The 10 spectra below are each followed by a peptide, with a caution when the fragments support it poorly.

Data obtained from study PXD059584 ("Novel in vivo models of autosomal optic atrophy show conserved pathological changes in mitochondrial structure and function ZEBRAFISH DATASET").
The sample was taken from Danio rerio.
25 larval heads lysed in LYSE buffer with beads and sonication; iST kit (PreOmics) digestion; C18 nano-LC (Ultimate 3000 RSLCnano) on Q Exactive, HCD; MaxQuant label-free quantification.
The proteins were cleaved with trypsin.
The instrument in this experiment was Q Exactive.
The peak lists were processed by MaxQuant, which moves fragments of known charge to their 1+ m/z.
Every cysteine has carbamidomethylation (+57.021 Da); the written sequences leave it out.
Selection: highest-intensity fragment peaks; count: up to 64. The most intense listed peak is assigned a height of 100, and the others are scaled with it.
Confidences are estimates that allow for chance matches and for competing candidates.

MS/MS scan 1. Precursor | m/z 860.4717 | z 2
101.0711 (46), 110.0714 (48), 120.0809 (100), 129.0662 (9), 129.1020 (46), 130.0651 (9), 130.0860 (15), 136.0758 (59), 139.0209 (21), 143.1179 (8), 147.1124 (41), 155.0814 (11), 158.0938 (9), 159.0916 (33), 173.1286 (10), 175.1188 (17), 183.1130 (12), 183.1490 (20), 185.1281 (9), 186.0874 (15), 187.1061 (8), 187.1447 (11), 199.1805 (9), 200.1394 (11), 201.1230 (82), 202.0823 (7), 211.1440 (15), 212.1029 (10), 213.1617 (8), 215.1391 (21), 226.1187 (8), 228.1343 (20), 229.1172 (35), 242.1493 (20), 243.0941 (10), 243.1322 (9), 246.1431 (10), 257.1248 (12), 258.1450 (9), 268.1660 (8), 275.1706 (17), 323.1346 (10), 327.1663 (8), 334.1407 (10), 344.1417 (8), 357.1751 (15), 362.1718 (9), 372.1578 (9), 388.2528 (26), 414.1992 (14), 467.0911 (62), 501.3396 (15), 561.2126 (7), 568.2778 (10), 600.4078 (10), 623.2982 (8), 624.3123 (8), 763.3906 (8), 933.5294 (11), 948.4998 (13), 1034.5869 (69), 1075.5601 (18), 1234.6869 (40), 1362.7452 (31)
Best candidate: DLQGATVTGFEVLLQK selected as M+1, 99%
PTMs: none | Elemental formula: C77H127N19O25
Matched peaks: immonium F at 120.0809, a2+ at 201.1230, y9+ at 1034.5869, y1-H2O+ at 129.1020, immonium Q at 101.0711, y1+ at 147.1124, y11+ at 1234.6869, b2+ at 229.1172, y13+ at 1362.7452, y3+ at 388.2528, LQ internal at 242.1493, y2+ at 275.1706, b3+ at 357.1751, y4+ at 501.3396, QG internal at 186.0874, y1-NH3+ at 130.0860, b4+ at 414.1992, QGA internal at 257.1248, y8+ at 933.5294, b6-H2O+ at 568.2778, GFE internal at 334.1407, y5+ at 600.4078, y2-NH3+ at 258.1450, GA internal at 129.0662

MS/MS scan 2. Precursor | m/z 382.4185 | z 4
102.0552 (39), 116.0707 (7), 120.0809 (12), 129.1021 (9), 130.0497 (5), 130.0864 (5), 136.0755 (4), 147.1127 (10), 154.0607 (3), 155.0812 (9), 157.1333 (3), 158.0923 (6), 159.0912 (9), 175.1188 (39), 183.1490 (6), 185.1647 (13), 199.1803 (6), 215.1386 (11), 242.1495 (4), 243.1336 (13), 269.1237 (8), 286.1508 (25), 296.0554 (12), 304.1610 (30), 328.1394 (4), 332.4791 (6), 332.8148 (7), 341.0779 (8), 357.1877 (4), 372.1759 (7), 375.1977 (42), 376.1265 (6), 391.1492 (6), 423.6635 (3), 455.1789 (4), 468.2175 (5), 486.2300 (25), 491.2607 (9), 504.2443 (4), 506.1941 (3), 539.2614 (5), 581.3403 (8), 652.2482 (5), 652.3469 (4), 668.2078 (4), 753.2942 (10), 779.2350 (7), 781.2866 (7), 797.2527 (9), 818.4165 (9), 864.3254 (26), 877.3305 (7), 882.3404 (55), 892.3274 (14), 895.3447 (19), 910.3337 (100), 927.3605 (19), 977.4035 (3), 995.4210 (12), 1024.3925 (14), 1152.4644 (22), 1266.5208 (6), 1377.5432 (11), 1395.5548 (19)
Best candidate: IEELEEELEAER plus a calcium ion in place of two protons (+37.947 Da), site not determined, 45% / IEELEEEIEAER and a calcium ion in place of two protons (+37.947 Da), position not fixed by the fragments, 45%
I/L variants: identical fragment masses.
Matched peaks, taking the likeliest candidate: b7+ at 910.3337, a7+ at 882.3404, y3+ at 375.1977, immonium E at 102.0552, y1+ at 175.1188, y2+ at 304.1610, y4-H2O+ at 486.2300, y2-H2O+ at 286.1508, b9+ at 1152.4644, y11-H2O+ at 1395.5548, y8-H2O+ at 1024.3925, b7-H2O+ at 892.3274, b2+ at 243.1336, a2+ at 215.1386, a6+ at 753.2942, b3+ at 372.1759, b6+ at 781.2866, y10-H2O+ at 1266.5208, y1-NH3+ at 158.0923, b5+ at 652.2482, y3-H2O+ at 357.1877, y4+ at 504.2443

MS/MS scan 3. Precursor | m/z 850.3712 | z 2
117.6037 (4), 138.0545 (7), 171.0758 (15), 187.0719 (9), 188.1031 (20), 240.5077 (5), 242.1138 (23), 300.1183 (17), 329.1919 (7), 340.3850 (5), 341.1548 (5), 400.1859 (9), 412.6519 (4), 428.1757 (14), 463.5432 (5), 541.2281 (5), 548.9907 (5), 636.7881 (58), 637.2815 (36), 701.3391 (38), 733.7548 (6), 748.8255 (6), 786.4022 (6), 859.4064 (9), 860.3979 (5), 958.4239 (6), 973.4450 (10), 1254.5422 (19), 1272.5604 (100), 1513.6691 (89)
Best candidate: GEP(+15.99)GAP(+15.99)GENGTP(+15.99)GAMGPR, 35% / GEP(+15.99)GAP(+15.99)GENGTPGAM(+15.99)GPR, 5%
Localization is not certain.
Matched peaks, taking the likeliest candidate: y13+ at 1272.5604, y16+ at 1513.6691, y13++ at 636.7881, y7+ at 701.3391, P(+15.99)GA internal at 242.1138, y13-H2O+ at 1254.5422, b3+ at 300.1183, P(+15.99)G internal at 171.0758, b5+ at 428.1757, y10+ at 973.4450, b2+ at 187.0719, y9+ at 859.4064, y3+ at 329.1919, y16-NH3++ at 748.8255, b6+ at 541.2281

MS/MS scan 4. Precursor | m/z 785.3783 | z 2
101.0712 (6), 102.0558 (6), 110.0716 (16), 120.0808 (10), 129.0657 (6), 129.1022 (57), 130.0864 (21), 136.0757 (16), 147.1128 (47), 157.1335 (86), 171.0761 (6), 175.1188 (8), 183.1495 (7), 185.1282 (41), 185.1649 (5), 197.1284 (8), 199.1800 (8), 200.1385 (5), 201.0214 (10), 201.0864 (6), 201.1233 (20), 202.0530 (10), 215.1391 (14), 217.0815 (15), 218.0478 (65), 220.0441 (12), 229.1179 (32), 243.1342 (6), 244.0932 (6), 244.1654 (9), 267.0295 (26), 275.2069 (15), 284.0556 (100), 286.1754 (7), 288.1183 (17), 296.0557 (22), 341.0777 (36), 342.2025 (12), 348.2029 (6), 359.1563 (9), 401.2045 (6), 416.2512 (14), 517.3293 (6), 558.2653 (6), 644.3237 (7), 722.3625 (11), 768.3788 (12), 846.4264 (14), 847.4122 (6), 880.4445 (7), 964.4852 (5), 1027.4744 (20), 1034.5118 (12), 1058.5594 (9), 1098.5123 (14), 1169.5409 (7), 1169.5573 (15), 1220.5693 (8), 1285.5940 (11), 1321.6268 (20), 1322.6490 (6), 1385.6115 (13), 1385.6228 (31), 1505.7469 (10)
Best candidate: AITDAAM(+15.99)M(+31.99)AEELKK, 90%
PTMs: oxidation on M7 and dioxidation on M8 | Elemental formula: C64H112N16O25S2 | Mass error: -0.3 ppm
Matched peaks: a2+ at 157.1335, y1-H2O+ at 129.1022, y1+ at 147.1128, b2+ at 185.1282, y12+ at 1385.6228, y1-NH3+ at 130.0864, y8+ at 1027.4744, y12-CH4SO+ at 1321.6268, TDA internal at 288.1183, y10+ at 1169.5573, y2+ at 275.2069, y9+ at 1098.5123, y9-CH4SO+ at 1034.5118, TDAA internal at 359.1563, b3+ at 286.1754, y7+ at 880.4445, y4+ at 517.3293, immonium E at 102.0558, b4+ at 401.2045

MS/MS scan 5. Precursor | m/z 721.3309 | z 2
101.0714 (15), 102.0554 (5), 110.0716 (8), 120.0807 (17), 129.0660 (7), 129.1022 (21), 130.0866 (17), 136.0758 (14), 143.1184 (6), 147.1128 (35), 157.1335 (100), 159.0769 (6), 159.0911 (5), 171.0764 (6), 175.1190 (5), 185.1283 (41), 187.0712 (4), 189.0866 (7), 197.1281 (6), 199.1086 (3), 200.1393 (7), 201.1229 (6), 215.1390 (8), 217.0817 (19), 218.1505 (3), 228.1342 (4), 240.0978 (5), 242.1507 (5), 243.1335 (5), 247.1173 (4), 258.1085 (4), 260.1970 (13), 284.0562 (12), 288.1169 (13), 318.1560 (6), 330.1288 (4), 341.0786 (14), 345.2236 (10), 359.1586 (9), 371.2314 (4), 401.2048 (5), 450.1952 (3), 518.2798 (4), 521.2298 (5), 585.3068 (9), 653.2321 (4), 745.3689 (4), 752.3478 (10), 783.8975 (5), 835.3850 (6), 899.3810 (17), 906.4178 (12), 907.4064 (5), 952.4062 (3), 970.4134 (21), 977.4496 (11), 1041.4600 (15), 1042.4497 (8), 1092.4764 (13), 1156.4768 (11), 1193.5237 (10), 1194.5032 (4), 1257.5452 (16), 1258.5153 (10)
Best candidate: AITDAAM(+15.99)M(+31.99)AEELK, 90%
PTMs: oxidation on M7 and dioxidation on M8 | Elemental formula: C58H100N14O24S2 | Mass error: -0.3 ppm
Matched peaks: a2+ at 157.1335, b2+ at 185.1283, y1+ at 147.1128, y1-H2O+ at 129.1022, y8+ at 970.4134, TD internal at 217.0817, y1-NH3+ at 130.0866, y7+ at 899.3810, y11+ at 1257.5452, y9+ at 1041.4600, TDA internal at 288.1169, y2+ at 260.1970, y8-CH4SO+ at 906.4178, y10+ at 1156.4768, y6+ at 752.3478, IT internal at 215.1390, TD-CO internal at 189.0866, y7-CH4SO+ at 835.3850, DA-CO internal at 159.0769, IT-H2O internal at 197.1281, EL internal at 243.1335, y9++ at 521.2298, immonium E at 102.0554, b4+ at 401.2048, DA internal at 187.0712, y3-H2O+ at 371.2314, y4+ at 518.2798, DAA internal at 258.1085, AEE internal at 330.1288, y7++ at 450.1952, y8-H2O+ at 952.4062

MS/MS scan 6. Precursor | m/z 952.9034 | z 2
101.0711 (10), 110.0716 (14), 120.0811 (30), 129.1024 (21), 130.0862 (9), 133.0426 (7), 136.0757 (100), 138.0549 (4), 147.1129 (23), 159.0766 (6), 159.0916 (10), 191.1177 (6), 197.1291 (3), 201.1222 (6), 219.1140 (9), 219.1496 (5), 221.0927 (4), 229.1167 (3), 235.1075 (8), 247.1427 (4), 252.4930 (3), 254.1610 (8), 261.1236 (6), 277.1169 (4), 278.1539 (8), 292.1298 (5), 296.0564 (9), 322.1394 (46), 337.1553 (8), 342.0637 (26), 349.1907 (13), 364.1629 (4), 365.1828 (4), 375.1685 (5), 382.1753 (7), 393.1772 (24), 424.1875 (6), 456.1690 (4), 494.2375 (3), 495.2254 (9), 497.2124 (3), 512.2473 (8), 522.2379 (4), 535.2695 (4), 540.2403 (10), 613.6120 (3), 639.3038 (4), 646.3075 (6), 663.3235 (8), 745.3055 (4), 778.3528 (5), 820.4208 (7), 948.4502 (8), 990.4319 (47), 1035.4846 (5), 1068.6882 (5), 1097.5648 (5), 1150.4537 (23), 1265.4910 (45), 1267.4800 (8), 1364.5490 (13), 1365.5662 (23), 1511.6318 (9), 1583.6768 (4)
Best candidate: TGYAFVDCPDDQWAMK selected as M+1, 99%
PTMs: only the fixed ones | Elemental formula: C84H118N20O27S2
Matched peaks: immonium Y at 136.0757, y8+ at 990.4319, b3+ at 322.1394, y10+ at 1265.4910, immonium F at 120.0811, b4+ at 393.1772, y9+ at 1150.4537, y1+ at 147.1129, y1-H2O+ at 129.1024, y11+ at 1364.5490, y3+ at 349.1907, immonium W at 159.0916, immonium Q at 101.0711, b5+ at 540.2403, y1-NH3+ at 130.0862, y12+ at 1511.6318, AF internal at 219.1140, a5+ at 512.2473, y2+ at 278.1539, y5+ at 663.3235, YA internal at 235.1075, immonium C(cam) at 133.0426, YAF internal at 382.1753, y2-NH3+ at 261.1236, AF-CO internal at 191.1177, b2+ at 159.0766, y5-NH3+ at 646.3075, b4-H2O+ at 375.1685, GYA internal at 292.1298, y6+ at 778.3528, FV-CO internal at 219.1496, y4+ at 535.2695, a4+ at 365.1828, FV internal at 247.1427, GY internal at 221.0927, b5-H2O+ at 522.2379, b6+ at 639.3038, PDDQ internal at 456.1690

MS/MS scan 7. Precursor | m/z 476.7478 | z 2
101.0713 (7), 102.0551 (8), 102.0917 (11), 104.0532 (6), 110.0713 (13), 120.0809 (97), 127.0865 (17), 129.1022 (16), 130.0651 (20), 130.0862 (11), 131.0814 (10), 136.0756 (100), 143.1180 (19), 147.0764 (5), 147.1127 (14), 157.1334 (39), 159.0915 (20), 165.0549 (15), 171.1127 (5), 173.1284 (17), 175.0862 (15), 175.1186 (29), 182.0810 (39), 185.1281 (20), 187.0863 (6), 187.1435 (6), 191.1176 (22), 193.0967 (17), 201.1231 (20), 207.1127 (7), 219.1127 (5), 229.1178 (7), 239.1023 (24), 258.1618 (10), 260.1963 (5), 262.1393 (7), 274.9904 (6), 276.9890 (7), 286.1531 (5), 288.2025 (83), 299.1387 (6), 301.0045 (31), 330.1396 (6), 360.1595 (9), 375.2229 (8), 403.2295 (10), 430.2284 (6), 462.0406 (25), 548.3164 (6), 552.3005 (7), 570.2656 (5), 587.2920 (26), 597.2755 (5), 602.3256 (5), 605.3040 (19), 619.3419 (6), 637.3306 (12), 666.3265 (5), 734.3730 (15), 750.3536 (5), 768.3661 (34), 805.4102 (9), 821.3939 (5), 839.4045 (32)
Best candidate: LAYW(+15.99)DIR, 90%
PTMs: oxidation on W4 | Elemental formula: C45H65N11O12 | Mass error: -0.4 ppm
Matched peaks: immonium Y at 136.0756, y2+ at 288.2025, a2+ at 157.1334, y5+ at 768.3661, y6+ at 839.4045, y1+ at 175.1186, y4-H2O+ at 587.2920, b2+ at 185.1281, immonium W at 159.0915, y4+ at 605.3040, y3+ at 403.2295, y5-H2O+ at 750.3536, y6-H2O+ at 821.3939

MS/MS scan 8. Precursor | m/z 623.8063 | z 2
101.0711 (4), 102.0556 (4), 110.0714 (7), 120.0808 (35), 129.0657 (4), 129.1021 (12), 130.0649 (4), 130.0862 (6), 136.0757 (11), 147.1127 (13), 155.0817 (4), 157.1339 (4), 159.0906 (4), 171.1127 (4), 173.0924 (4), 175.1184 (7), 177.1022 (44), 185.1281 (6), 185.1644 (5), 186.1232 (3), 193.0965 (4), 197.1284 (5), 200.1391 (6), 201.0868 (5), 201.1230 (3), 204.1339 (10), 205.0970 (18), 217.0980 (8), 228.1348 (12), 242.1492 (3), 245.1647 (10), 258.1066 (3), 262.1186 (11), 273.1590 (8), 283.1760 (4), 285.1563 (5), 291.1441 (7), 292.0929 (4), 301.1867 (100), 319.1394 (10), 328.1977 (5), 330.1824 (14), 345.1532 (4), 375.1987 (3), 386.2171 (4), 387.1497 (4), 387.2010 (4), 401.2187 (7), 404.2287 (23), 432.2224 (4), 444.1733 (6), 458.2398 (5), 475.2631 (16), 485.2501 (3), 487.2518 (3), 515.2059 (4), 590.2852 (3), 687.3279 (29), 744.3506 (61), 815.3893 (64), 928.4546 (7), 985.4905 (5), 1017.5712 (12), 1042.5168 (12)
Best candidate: GFGGLAGP(+15.99)SGEPGK, 70%
Matched peaks: y3+ at 301.1867, y9+ at 815.3893, y8+ at 744.3506, a2+ at 177.1022, immonium F at 120.0808, y7+ at 687.3279, a5+ at 404.2287, b2+ at 205.0970, y1+ at 147.1127, y1-H2O+ at 129.1021, GGL internal at 228.1348, y12+ at 1042.5168, b3+ at 262.1186, b4+ at 319.1394, y2+ at 204.1339, a4+ at 291.1441, y1-NH3+ at 130.0862, LA internal at 185.1281, y11+ at 985.4905, P(+15.99)S internal at 201.0868, P(+15.99)S-CO internal at 173.0924, AG-CO internal at 101.0711, P(+15.99)SGE internal at 387.1497, GL internal at 171.1127, b5+ at 432.2224, PG internal at 155.0817, AG internal at 129.0657, LA-CO internal at 157.1339, y3-H2O+ at 283.1760, immonium E at 102.0556, GP(+15.99)S internal at 258.1066, y5+ at 487.2518, b6-H2O+ at 485.2501, y2-H2O+ at 186.1232, GLA internal at 242.1492

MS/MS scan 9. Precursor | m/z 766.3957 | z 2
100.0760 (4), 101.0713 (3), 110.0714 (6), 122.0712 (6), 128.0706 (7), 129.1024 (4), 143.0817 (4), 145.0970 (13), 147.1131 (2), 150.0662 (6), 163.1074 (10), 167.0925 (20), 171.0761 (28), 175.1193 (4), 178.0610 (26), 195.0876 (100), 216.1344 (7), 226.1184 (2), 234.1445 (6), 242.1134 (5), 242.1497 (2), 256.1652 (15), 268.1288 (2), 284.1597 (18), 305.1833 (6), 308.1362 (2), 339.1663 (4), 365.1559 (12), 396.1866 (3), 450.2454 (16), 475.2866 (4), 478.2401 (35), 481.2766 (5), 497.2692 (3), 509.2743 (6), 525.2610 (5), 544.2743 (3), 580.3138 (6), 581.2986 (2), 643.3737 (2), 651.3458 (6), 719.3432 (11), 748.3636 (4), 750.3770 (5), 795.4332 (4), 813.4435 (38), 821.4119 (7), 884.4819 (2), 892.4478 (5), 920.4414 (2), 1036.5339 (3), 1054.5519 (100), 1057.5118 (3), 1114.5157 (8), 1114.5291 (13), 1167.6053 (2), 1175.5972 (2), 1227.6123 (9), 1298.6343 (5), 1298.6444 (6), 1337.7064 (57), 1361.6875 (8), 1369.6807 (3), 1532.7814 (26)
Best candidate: not identified

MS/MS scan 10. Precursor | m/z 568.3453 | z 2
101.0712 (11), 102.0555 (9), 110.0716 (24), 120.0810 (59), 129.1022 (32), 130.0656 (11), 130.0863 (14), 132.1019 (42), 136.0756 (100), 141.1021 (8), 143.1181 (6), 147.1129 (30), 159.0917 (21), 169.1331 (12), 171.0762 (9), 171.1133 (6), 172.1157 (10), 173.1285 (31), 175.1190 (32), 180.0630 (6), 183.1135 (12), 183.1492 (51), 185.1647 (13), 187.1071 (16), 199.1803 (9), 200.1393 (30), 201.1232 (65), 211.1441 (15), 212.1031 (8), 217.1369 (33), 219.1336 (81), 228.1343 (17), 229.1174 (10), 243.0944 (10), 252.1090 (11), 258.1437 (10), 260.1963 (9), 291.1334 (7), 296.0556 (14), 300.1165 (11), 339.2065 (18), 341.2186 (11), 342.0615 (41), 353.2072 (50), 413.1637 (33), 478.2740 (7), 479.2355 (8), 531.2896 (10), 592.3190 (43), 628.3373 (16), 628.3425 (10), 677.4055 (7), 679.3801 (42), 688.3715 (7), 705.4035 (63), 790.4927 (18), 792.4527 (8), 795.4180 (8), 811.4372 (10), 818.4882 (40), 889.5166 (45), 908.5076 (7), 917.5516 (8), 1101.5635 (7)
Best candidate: IINHNLLVSL, 99%
PTMs: none | Elemental formula: C52H90N14O14 | Mass error: -0.0 ppm | Peptide ends: one end was not made by the enzyme
Matched peaks: y2+ at 219.1336, y2-H2O+ at 201.1232, b6+ at 705.4035, b6++ at 353.2072, b5+ at 592.3190, y1+ at 132.1019, b7+ at 818.4882, immonium H at 110.0716, a7+ at 790.4927, b3+ at 341.2186, a2+ at 199.1803, b8+ at 917.5516, INHN internal at 479.2355, b6-NH3+ at 688.3715, b4+ at 478.2740, a6+ at 677.4055